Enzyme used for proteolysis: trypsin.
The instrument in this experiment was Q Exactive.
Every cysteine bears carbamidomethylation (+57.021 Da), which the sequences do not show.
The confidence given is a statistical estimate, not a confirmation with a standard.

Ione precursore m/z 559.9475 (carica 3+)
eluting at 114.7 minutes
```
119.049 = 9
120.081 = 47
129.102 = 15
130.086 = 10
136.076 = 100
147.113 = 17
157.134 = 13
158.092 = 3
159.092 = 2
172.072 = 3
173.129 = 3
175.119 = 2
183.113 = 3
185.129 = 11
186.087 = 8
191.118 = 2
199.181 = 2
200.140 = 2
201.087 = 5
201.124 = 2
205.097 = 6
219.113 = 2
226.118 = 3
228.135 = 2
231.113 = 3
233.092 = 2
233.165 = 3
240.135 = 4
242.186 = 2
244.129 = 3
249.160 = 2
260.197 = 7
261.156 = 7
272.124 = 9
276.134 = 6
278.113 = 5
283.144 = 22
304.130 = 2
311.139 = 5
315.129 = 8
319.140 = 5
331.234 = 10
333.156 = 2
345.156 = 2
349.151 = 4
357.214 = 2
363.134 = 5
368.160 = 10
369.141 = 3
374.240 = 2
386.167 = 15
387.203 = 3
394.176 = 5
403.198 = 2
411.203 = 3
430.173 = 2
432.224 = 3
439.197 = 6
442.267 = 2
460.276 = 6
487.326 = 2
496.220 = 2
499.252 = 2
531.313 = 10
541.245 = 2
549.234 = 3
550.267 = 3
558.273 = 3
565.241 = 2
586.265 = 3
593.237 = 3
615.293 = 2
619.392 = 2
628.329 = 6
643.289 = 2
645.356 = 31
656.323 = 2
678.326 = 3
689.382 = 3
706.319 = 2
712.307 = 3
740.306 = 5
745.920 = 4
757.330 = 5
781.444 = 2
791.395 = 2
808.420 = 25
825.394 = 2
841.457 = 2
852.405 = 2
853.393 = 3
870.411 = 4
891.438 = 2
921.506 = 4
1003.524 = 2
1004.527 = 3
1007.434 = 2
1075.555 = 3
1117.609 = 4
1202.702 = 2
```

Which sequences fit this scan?
YFGAFGNLYNAEAIK
How sure: 0.99

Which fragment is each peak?
120.081 = immonium F; 129.102 = y1-H2O; 130.086 = y1-NH3; 136.076 = immonium Y; 147.113 = y1; 157.134 = internal-AI-CO; 158.092 = internal-NA-CO; 172.072 = internal-GN; 185.129 = internal-AI; 186.087 = internal-NA; 191.118 = internal-AF-CO; 200.140 = internal-NL-CO; 201.087 = internal-AE; 205.097 = internal-FG; 219.113 = internal-AF; 228.135 = internal-NL; 242.186 = y2-H2O; 260.197 = y2; 272.124 = internal-AEA; 276.134 = internal-FGA; 278.113 = internal-YN; 283.144 = a2; 311.139 = b2; 315.129 = internal-NAE; 319.140 = internal-FGN; 331.234 = y3; 333.156 = internal-GAFG; 349.151 = internal-YNA; 368.160 = b3; 386.167 = internal-NAEA; 411.203 = a4; 432.224 = internal-FGNL; 439.197 = b4; 442.267 = y4-H2O; 460.276 = y4; 531.313 = y5; 558.273 = a5; 586.265 = b5; 615.293 = a6; 628.329 = y6-NH3; 643.289 = b6; 645.356 = y6; 740.306 = b7-NH3; 757.330 = b7; 791.395 = y7-NH3; 808.420 = y7; 852.405 = b8-H2O; 853.393 = b8-NH3; 870.411 = b8; 921.506 = y8

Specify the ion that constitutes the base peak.
Identity of m/z 136.076: immonium Y - the immonium ion of tyrosine.

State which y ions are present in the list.
y1, y2, y3, y4, y5, y6, y7 and y8.